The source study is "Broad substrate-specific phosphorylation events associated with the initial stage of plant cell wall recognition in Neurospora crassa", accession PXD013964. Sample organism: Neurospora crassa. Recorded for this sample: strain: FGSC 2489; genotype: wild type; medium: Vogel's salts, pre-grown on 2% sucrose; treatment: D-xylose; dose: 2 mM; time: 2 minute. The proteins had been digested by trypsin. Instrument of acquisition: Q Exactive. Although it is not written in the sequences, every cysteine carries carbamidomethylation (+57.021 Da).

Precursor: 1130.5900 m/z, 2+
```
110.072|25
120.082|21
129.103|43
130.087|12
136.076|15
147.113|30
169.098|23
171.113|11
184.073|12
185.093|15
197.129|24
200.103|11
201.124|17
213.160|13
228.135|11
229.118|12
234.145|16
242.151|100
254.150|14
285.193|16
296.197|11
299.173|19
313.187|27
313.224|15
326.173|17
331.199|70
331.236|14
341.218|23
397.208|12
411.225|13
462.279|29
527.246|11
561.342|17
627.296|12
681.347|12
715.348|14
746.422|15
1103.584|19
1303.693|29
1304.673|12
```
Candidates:
* GALVATGESGITVEDINAVMAIK picked at isotope +1 (prob. 60%)
* anything else (prob. 40%)
Measured neutral mass: 2259.165 Da (M+1 peak)
Matched peaks:
```
110.072|25 ?
120.082|21 ?
129.103|43 y1-H2O
130.087|12 y1-NH3
136.076|15 ?
147.113|30 y1
169.098|23 ?
171.113|11 ?
184.073|12 ?
185.093|15 ?
197.129|24 ?
200.103|11 ?
201.124|17 ?
213.160|13 ?
228.135|11 ?
229.118|12 ?
234.145|16 ?
242.151|100 b3
254.150|14 ?
285.193|16 ?
296.197|11 ?
299.173|19 INA internal
313.187|27 ?
313.224|15 y3-H2O
326.173|17 ?
331.199|70 ?
331.236|14 y3
341.218|23 b4
397.208|12 ?
411.225|13 ?
462.279|29 y4
527.246|11 ?
561.342|17 y5
627.296|12 ?
681.347|12 b8-H2O
715.348|14 ?
746.422|15 y7
1103.584|19 y10
1303.693|29 y12
1304.673|12 ?
```